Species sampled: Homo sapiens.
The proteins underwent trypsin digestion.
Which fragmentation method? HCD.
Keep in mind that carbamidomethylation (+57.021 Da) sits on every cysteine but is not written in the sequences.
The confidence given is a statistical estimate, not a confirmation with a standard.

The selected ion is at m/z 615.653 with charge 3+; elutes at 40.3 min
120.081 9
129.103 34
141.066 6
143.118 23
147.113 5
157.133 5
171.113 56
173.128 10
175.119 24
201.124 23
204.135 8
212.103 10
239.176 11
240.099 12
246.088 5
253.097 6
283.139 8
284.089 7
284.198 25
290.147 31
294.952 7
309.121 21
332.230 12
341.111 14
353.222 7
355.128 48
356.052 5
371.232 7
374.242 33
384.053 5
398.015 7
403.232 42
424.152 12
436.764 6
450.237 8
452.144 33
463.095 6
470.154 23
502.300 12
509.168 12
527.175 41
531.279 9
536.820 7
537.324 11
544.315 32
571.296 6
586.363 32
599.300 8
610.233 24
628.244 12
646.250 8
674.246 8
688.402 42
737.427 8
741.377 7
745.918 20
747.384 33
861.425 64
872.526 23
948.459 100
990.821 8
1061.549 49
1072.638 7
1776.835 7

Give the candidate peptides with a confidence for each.
#1 [Gln->pyro-Glu]-QGADDGFVTVSLKPDKGK (prob. 99%)

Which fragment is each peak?
y(1) +K 147.113
y(2) +G 204.135
y(3) +K 332.230
y(5) +PD 544.315
y(8) +SLK 872.526
y(8)²⁺ 436.764
y(10) +TV 1072.638
y(10)²⁺ 536.820
y(11)²⁺ +V 586.363
y(13)²⁺ +GF 688.402
y(14)²⁺ +D 745.918
b(3) +[Gln->pyro-Glu]-QGA 240.099
b(4) +D 355.128
b(5) +D 470.154
b(6) +G 527.175
b(7) +F 674.246
y(1)-H2O 129.103
b(5)-H2O 452.144
b(6)-H2O 509.168
a(2) 141.066
a(3) 212.103
a(7) 646.250
imm F 120.081

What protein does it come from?
TBC1 domain family member 9 (TBC1D9, Q6ZT07), residues 976 to 993.

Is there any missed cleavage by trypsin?
1 found, after K16.

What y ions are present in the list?
y1, y2, y3, y5, y8, y10, y11, y13 and y14.

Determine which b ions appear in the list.
b3, b4, b5, b6 and b7.